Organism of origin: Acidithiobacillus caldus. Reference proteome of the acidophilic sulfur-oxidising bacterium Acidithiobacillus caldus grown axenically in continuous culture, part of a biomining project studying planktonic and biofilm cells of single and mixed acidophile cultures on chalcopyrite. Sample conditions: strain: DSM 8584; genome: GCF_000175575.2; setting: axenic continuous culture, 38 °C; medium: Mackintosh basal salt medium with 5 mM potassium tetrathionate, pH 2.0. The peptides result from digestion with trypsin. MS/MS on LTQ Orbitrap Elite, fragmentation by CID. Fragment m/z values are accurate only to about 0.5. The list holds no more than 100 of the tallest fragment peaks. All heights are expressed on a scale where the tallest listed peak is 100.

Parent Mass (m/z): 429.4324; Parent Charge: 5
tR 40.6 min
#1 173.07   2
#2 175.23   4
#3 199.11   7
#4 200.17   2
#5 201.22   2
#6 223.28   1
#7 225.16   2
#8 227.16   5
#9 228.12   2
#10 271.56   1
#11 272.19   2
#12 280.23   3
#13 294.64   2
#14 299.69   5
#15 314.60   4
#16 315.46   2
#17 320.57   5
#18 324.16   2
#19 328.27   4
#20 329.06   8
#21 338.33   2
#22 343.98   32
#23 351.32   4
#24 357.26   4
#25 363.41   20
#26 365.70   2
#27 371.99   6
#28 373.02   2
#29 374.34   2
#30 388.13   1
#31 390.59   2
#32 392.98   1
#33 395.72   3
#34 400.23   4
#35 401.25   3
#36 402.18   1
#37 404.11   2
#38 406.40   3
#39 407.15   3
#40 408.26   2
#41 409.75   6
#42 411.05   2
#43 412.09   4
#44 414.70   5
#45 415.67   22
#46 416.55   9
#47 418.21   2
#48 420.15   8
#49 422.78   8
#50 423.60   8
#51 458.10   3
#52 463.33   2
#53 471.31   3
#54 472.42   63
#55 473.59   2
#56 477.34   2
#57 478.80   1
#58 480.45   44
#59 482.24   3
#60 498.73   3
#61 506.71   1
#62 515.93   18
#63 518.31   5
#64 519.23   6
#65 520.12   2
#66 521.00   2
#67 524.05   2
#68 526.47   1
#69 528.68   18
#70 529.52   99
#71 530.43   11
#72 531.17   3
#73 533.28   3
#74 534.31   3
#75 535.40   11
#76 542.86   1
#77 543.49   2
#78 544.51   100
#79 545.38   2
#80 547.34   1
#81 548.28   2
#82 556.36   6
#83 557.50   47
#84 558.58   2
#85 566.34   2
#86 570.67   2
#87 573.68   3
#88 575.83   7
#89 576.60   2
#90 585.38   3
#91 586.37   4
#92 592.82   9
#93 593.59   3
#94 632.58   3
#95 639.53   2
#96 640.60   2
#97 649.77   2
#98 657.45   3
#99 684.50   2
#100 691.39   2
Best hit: AGTHDVHGAPLGAEEIALTRK, 99%
Elemental formula: C92H151N29O30
Theoretical neutral mass: 2142.1182 Da
Precursor mass error: +3.5 ppm
Explained intensity: 47%
Species: Acidithiobacillus caldus
Fragment annotation: {"y7^2": 415.67, "y8^2 +E": 480.45, "y10^2 +GA": 544.51, "y10^3": 363.41, "b5": 482.24, "b9^2": 423.60, "b10^2 +P": 472.42, "b11^2 +L": 528.68, "b12^2 +G": 557.50, "b13^2 +A": 592.82, "y10-H2O^2": 535.40, "y9^2 or y15-H2O^3": 515.93}